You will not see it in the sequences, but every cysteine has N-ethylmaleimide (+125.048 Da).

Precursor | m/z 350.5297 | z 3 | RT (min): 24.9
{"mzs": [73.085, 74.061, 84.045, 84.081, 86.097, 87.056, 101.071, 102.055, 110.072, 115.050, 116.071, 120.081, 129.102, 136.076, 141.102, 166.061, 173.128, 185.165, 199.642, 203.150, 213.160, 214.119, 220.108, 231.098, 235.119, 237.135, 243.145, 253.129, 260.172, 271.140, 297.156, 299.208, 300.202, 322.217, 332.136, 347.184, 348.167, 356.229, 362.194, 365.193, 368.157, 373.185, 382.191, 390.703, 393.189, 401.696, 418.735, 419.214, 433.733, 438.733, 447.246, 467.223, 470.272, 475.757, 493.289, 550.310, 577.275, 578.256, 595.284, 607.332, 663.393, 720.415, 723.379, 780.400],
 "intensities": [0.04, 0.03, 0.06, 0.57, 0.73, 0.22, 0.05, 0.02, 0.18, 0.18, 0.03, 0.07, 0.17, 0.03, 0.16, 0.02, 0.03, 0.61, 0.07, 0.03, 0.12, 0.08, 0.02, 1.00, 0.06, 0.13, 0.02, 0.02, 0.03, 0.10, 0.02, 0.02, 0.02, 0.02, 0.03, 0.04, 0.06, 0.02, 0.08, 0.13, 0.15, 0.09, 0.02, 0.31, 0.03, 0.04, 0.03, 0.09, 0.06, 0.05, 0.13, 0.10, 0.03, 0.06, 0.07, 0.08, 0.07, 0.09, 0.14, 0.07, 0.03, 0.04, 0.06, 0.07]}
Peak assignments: [(231.098, "y2"), (368.157, "y3"), (467.223, "y4"), (595.284, "y5"), (419.214, "y6^2"), (475.757, "y7^2"), (213.160, "b2"), (577.275, "y5-H2O"), (578.256, "y5-NH3"), (185.165, "a2"), (235.119, "HP internal"), (237.135, "VH internal"), (356.229, "LK(gg) internal"), (365.193, "QVH internal"), (470.272, "K(gg)QV internal"), (607.332, "K(gg)QVH internal"), (84.045, "immonium Q-NH3"), (86.097, "immonium L/I"), (101.071, "immonium Q"), (110.072, "immonium H")]
Peptide call: VLK(gg)QVHPD - 99%
Calculated monoisotopic mass: 1048.5665 Da
Intensity explained: 53%
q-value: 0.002
Neutral mass: 1048.567 Da
Peptide ends: one end was not made by the enzyme
Stretches of unproven order: P7-D8

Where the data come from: Origin (species): Caenorhabditis elegans. Study of how proteasome loss changes ubiquitinated peptides in young adult Caenorhabditis elegans. Day-5 adult worms were fed control vector RNAi or rpn-6 RNAi, and diGly-modified peptides were enriched and quantified label-free. Sample conditions: material: whole worms; genotype: wild type; time: day 5 of adulthood; extract: diGly (K-ε-GG) peptide enrichment; treatment: rpn-6 RNAi. enzyme=trypsin. Note that the data were acquired on Q Exactive HF with HCD fragmentation.